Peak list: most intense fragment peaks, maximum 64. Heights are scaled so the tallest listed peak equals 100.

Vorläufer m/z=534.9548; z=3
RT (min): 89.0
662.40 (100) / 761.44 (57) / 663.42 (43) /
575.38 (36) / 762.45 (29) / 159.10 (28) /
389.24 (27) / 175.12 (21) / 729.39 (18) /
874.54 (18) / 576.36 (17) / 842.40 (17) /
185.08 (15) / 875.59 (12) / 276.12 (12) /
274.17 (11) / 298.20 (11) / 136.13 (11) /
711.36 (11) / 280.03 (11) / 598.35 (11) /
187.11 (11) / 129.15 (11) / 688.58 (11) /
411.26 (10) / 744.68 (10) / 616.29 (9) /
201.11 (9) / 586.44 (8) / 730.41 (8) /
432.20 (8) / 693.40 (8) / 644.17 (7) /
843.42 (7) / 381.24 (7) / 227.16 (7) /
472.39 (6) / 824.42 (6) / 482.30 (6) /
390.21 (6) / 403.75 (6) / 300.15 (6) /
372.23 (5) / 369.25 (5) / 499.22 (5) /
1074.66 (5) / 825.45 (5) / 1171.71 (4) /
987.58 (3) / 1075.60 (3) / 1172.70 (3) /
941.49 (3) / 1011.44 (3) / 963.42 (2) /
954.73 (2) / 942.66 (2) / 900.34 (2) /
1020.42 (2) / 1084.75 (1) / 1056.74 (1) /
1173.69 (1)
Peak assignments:
| m/z | ion |
|---|---|
| 175.12 | y1+ +R |
| 276.12 | y2+ +T |
| 389.24 | y3+ +L |
| 575.38 | y4+ +W |
| 662.40 | y5+ +S |
| 761.44 | y6+ +V |
| 381.24 | y6++ |
| 874.54 | y7+ +L |
| 987.58 | y8+ +L |
| 1074.66 | y9+ +S |
| 1171.71 | y10+ +P |
| 586.44 | y10++ |
| 432.20 | b5+ |
| 616.29 | b7+ +PS |
| 729.39 | b8+ +L |
| 842.40 | b9+ +L |
| 941.49 | b10+ +V |
| 372.23 | y3-NH3+ |
| 711.36 | b8-H2O+ |
| 824.42 | b9-H2O+ |
| 390.21 | y3+ M+1 |
| 576.36 | y4+ M+1 |
| 663.42 | y5+ M+1 |
| 730.41 | b8+ M+1 |
| 762.45 | y6+ M+1 |
| 843.42 | b9+ M+1 |
| 875.59 | y7+ M+1 |
| 942.66 | b10+ M+1 |
| 1075.60 | y9+ M+1 |
| 1172.70 | y10+ M+1 |
Leading candidate: ASSGEPSLLVSWLTR (confidence 99%)
PTMs: none; Elemental formula: C71H115N19O23; Precursor mass error: +0.8 ppm; Bonds covered: 10 of 14; Protein: Connector enhancer of kinase suppressor of ras 3 (Cnksr3, Q8BMA3); Location: 535-549; Observed mass: 1601.843 Da

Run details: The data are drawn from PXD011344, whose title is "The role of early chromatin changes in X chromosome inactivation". Sample from Mus musculus. Digestion protease: trypsin. Acquired on Orbitrap Fusion with HCD. The fragment scans are low resolution (about ±0.5 m/z).